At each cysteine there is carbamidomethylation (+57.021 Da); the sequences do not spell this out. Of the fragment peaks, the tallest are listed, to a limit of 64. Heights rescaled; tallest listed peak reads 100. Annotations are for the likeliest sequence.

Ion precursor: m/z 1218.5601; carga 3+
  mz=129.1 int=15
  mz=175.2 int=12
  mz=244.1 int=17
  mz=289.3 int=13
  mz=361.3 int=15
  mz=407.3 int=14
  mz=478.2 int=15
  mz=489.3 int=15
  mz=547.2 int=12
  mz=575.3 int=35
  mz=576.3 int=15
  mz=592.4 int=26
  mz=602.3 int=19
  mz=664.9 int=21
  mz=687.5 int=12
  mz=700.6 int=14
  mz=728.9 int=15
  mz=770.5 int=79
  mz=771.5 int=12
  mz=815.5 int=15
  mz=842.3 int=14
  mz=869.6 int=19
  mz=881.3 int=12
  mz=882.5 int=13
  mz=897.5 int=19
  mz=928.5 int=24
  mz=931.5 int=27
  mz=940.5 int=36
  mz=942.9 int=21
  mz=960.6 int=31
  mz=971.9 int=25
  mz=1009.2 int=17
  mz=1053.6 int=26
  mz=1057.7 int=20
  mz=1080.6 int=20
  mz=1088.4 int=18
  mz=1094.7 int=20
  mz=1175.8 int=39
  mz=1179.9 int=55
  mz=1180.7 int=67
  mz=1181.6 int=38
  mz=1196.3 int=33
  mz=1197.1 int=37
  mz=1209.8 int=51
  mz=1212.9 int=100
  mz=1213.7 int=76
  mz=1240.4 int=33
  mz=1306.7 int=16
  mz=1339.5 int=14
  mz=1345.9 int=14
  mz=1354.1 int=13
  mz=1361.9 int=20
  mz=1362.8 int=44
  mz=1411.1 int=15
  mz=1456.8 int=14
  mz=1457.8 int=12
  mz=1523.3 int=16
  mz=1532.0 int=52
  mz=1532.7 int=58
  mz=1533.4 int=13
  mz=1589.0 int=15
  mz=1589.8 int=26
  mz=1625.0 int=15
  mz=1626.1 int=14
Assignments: 175.2 = y1 +R, 289.3 = y2 +N, 770.5 = y7, 869.6 = y8 +V, 940.5 = y9 +A, 664.9 = y13++, 700.6 = y14++ +A, 1456.8 = y15 +G, 728.9 = y15++, 942.9 = y19++, 1240.4 = y24++, 1532.0 = y29++, 1589.0 = y30++ +N, 244.1 = b2 +DK, 407.3 = b3 +Y, 478.2 = b4 +A, 592.4 = b5 +N, 931.5 = b8 +PEI, 1175.8 = b10 +MI, 1306.7 = b11 +M, 575.3 = b5-NH3, 1589.8 = b14-NH3, 1212.9 = precursor-H2O+++, 576.3 = b5-NH3 13C, 771.5 = y7 13C, 1457.8 = y15 13C
Peptide call: DKYANPEIMIMENGYGEELGASDSVAVGTADHNR
Conf.: probable, 90%
Alternatives: none in contention
Modifications: none | Theoretical neutral mass: 3652.6410 Da | Precursor error: +4.8 ppm | Intensity explained: 42% | Backbone bonds with an ion: 16 of 33 | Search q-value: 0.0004 | Observed mass: 3652.658 Da

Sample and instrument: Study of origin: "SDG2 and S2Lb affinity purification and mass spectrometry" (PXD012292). Sample: Arabidopsis thaliana. Conditions of this sample: material: seedlings; time: 10 days old. Peptides were generated by digestion with trypsin. Source instrument: Orbitrap Fusion. Fragment masses are of low resolution, good to about 0.5 m/z.